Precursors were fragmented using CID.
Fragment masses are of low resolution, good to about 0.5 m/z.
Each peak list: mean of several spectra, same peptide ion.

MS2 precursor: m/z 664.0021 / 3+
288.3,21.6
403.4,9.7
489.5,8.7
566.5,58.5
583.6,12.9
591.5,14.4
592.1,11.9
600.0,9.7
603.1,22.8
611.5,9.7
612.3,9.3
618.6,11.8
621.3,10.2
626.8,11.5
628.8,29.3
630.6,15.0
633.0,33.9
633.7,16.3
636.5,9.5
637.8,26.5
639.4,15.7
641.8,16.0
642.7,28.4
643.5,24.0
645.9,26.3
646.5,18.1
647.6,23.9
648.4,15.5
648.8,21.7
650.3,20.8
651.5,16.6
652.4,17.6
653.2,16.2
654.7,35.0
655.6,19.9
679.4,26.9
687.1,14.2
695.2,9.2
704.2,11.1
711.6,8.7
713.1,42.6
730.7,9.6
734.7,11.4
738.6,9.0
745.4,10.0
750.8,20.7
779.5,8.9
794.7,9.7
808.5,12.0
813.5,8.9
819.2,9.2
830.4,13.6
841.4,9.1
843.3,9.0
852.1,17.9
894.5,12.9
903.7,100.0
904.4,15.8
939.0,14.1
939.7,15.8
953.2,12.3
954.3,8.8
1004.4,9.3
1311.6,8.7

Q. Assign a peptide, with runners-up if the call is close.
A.
1. IAFLEHLENDELYDIR - secure, 99%

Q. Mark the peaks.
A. y14 2+ at 903.7 | y4 at 566.5 | b12 2+ at 713.1 | y5 at 679.4 | b11-H2O 2+ at 647.6 | y2 at 288.3 | b14 2+ at 852.1 | y15 2+ at 939.0 | y13 2+ at 830.4 | y6 at 808.5 | b10 2+ at 592.1 | b13 2+ at 794.7 | y3 at 403.4 | b11 at 1311.6 | b6 at 711.6